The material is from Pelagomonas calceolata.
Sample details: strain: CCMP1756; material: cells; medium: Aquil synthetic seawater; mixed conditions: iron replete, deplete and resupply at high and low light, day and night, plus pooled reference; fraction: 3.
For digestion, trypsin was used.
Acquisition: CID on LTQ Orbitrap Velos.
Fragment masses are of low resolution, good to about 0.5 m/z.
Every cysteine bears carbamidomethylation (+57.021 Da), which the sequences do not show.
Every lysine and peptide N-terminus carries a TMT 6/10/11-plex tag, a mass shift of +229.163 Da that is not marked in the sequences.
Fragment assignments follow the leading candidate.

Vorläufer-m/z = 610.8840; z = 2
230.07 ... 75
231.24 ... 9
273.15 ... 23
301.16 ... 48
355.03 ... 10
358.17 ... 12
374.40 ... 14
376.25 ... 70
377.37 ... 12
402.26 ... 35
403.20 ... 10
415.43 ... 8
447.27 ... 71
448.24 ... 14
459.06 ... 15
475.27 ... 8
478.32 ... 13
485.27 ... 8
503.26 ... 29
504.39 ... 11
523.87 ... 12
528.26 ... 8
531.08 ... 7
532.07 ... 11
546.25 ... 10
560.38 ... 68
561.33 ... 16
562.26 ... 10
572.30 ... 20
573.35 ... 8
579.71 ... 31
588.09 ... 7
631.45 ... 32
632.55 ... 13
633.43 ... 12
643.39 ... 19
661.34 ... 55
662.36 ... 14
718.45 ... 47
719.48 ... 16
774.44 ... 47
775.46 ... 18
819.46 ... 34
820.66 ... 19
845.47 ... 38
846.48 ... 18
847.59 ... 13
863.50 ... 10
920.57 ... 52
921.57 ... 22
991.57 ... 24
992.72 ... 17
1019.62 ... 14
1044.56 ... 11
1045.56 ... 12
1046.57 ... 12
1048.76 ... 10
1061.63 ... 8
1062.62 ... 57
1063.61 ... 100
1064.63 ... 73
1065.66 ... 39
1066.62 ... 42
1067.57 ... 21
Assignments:
ion	m/z
a1	273.15
b1	301.16
y1-H2O	358.17
y1	376.25
y1 isotope	377.37
b2	402.26
b2 isotope	403.20
y2	447.27
y2 isotope	448.24
a3	475.27
b3-H2O	485.27
b3	503.26
b3 isotope	504.39
y3	560.38
y3 isotope	561.33
b4-H2O	572.30
b4-H2O isotope	573.35
y4	631.45
y4 isotope	632.55
b5-H2O	643.39
b5	661.34
b5 isotope	662.36
y5	718.45
y5 isotope	719.48
b6	774.44
b6 isotope	775.46
y6	819.46
b7	845.47
b7 isotope	846.48
y7	920.57
y7 isotope	921.57
Peptide matches:
* ATTSALAK, probability 99%
PTMs: only the fixed ones; Formula: C48[13C]8H99N11[15N]2O16; Calculated monoisotopic mass: 1219.7542 Da; Precursor error: -0.6 ppm; Bonds covered: 7 of 7; Protein match: Thioredoxin domain-containing protein (PECAL_2P14170, A0A8J2WH89); Residues: 183-190; Precursor neutral mass: 1219.753 Da; Residues the ladder does not order: none